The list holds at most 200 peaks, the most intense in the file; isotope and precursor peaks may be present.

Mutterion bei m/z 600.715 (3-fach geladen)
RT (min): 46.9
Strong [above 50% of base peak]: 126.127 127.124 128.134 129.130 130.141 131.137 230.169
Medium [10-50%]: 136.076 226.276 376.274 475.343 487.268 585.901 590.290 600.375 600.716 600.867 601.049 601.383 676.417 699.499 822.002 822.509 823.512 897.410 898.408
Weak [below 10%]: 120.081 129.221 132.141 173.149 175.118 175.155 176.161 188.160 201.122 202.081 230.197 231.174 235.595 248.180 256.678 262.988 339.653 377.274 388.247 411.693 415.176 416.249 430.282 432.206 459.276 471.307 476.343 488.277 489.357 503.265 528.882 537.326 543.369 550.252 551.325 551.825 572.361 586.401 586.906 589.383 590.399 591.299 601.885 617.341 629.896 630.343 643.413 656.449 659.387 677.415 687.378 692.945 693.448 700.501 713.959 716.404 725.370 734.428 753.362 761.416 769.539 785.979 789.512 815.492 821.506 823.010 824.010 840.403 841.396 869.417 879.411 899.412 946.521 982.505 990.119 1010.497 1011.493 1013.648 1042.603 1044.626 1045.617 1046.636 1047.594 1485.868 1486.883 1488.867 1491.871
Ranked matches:
- [+229.1629]-WVDGGK[+229.1629]PLLK[+229.1629], probability 99%
PTMs: a TMT 6/10/11-plex tag on the N-terminus, a TMT 6/10/11-plex tag on K6 and a TMT 6/10/11-plex tag on K10 | Formula: C77[13C]12H145N16[15N]3O19 | Calculated mass: 1799.1278 Da | Intensity explained: 59% | From protein: Dedicator of cytokinesis protein 9 (DOCK9, Q9BZ29) | Protein positions: 803-812 | Taxon: Homo sapiens | Observed mass: 1799.123 Da
What each peak is: 126.127 -> reporter ion, 127.124 -> reporter ion, 128.134 -> reporter ion, 129.130 -> reporter ion, 130.141 -> reporter ion, 131.137 -> reporter ion, 132.141 -> reporter ion iso1, 230.169 -> intact tag, 231.174 -> intact tag iso1, 376.274 -> y1, 377.274 -> y1 iso1, 388.247 -> a1, 416.249 -> b1, 489.357 -> y2, 528.882 -> y5^2, 551.325 -> b6^2, 551.825 -> b6^2 iso1, 585.901 -> y7^2, 586.401 -> y7^2 iso1, 586.906 -> y7^2 iso2, 600.716 -> parent^3, 601.049 -> parent^3 iso1, 601.383 -> parent^3 iso2, 630.343 -> b3, 643.413 -> y8^2, 687.378 -> b4, 692.945 -> y9^2, 693.448 -> y9^2 iso1, 699.499 -> y4, 700.501 -> y4 iso1

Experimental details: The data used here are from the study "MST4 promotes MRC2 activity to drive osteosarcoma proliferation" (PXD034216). Taxon: Homo sapiens. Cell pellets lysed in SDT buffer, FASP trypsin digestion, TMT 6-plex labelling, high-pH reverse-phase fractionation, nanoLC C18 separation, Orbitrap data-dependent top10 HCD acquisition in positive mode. Experimental condition: strain: SaOS-2; material: osteosarcoma cells; tmt mix: MST4 overexpression and empty vector control, three replicates each. Peptides were produced with trypsin as the protease. Acquisition: HCD on Orbitrap Fusion.